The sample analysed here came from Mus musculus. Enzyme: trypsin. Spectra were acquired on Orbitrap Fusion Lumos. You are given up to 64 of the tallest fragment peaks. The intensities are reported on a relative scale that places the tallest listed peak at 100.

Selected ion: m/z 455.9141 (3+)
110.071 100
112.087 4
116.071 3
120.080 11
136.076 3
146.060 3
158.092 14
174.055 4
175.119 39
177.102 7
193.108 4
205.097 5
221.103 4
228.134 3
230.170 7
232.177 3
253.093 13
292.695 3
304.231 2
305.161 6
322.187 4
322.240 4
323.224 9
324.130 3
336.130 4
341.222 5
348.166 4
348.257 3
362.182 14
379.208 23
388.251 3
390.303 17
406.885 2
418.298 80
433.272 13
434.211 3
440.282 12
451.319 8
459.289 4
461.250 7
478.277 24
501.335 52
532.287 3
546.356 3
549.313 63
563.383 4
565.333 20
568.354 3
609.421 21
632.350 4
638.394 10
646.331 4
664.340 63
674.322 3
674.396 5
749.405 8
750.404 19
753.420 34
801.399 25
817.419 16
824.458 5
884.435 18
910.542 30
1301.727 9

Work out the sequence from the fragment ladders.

Neutral mass 1364.720 Da (precursor m/z 455.9141, 3+).

Beginning at water plus a proton (19.018), read the y ions from the C-terminus:
y1 175.119: +156.101 = R
y2 322.187: +147.068 = F
y3 379.208: +57.021 = G
y4 478.277: +99.069 = V
y5 549.313: +71.036 = A
y6 664.340: +115.027 = D
y7 801.399: +137.059 = H
From: last y ion; to: whole peptide (MH+); difference: 564.33 = a gap that fits L/I + M(+15.99), or P + Y, after taking off the terminal +304.21 (order open)

The b-ion series, read from the N-terminus, with a start of 1.007 (one proton):
b1 418.298: +417.291 = L/I with the terminal +304.21
b2 565.333: +147.035 = M(+15.99)
b4 817.419: +252.086 = a gap that fits D + H (order open)

Match: (+304.21)-LM(+15.99)HDAVGFR, calculated mass 1364.720 Da. Caveat: nothing in these steps tells L from I.

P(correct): 99%
Fragment annotation:
immonium H 110.071
immonium R-NH3 112.087
immonium F 120.080
y1-NH3 158.092
y1 175.119
GF-CO internal 177.102
GF internal 205.097
AVG internal 228.134
HD internal 253.093
y2-NH3 305.161
y2 322.187
HDA internal 324.130
y3-NH3 362.182
y3 379.208
a1 390.303
b1 418.298
y4-NH3 461.250
y4 478.277
b2-CH4SO 501.335
y5-NH3 532.287
y5 549.313
b2 565.333
b3-CH4SO 638.394
y6-H2O 646.331
y6 664.340
a3 674.396
b4-CH4SO 753.420
y7 801.399
b4 817.419
b5-CH4SO 824.458
y8-CH4SO 884.435